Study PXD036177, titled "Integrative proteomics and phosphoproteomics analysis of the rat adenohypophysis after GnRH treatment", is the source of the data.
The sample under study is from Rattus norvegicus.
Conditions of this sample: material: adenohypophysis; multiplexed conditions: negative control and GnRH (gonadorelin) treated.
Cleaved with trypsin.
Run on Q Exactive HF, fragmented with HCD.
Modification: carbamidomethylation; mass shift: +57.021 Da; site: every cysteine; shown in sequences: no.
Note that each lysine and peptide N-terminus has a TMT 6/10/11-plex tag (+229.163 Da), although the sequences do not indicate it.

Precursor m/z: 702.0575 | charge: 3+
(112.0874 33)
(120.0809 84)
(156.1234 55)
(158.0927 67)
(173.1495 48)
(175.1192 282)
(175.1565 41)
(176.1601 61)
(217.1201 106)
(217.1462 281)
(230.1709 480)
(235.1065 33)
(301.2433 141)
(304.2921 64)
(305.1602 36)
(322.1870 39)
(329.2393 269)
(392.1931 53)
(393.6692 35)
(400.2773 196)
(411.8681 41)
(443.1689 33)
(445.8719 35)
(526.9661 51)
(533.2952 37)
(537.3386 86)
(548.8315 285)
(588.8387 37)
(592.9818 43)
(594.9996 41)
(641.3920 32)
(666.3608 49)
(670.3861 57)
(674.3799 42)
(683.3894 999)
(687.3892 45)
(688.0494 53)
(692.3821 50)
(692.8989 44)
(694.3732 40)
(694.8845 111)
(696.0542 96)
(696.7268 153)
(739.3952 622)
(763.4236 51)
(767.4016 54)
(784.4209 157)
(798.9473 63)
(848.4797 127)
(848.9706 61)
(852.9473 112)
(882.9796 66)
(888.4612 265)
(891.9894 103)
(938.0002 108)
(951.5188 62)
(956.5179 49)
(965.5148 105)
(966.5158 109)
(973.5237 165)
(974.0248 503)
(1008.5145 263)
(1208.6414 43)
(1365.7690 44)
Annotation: 112.0874 immonium R-NH3, 120.0809 immonium F, 158.0927 y_1-NH3+, 175.1192 y_1+, 230.1709 tag ion, 235.1065 int(SF), 301.2433 a_1+, 305.1602 y_2-NH3+, 322.1870 y_2+, 329.2393 b_1+, 392.1931 y_3-NH3+, 400.2773 b_2+, 537.3386 b_3+, 548.8315 b_6++, 588.8387 b_7-NH3++, 666.3608 y_6+, 674.3799 y_11-H2O++, 683.3894 y_11++, 696.0542 precursor-H2O+++, 739.3952 b_5+, 763.4236 b_11++, 767.4016 y_7+, 784.4209 y_13++, 798.9473 b_12++, 848.4797 b_13++, 852.9473 y_14++, 882.9796 b_14-H2O++, 888.4612 y_15++, 891.9894 b_14++, 956.5179 b_15-H2O++, 965.5148 b_15++, 1008.5145 y_10+, 1365.7690 y_11+
Plausible peptides:
1. VAHSDKPGSTSAVSFR	0.99
Mods: only the fixed ones
Error: +1.3 ppm
Matched intensity: 67%
Cleavages seen: 12 of 15
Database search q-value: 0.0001
Taxon: Rattus norvegicus
Neutral mass: 2103.151 Da